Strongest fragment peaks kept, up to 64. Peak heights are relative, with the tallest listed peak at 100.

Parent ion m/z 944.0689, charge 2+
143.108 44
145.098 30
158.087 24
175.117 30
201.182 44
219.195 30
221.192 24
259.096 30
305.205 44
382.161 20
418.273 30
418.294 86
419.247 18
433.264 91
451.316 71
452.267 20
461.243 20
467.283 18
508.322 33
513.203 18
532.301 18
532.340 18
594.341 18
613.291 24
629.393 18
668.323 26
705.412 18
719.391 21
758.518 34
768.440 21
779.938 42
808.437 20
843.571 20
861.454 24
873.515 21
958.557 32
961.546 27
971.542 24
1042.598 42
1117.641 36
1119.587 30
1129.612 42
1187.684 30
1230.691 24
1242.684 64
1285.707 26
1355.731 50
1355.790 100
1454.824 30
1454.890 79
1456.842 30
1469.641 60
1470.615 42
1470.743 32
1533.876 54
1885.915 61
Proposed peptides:
- (+304.21)-QVLLSAAEAAEVILR	99%
Mods: an iTRAQ 8-plex tag on the N-terminus; Explained intensity: 26%; Backbone bonds with an ion: 9 of 14; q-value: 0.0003; Source protein: T-complex protein 1 subunit beta (CCT2, A0ABI7WXP9); Protein positions: 502-516; Observed mass: 1886.123 Da; Residues the ladder does not order: A7-A9, E11-L14
Assignments:
175.117	y_1
629.393	y_5
971.542	y_9
1042.598	y_10
1129.612	y_11
1242.684	y_12
1355.790	y_13
1454.824	y_14
433.264	b_1
532.340	b_2
758.518	b_4
1187.684	b_9

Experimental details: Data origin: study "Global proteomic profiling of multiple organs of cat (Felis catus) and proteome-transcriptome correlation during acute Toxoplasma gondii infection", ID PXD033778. The sample under study is from Felis catus. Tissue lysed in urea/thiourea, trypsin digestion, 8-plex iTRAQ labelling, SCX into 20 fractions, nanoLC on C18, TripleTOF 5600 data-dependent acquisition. Proteins were cut into peptides with trypsin. Spectra were acquired on TripleTOF 5600.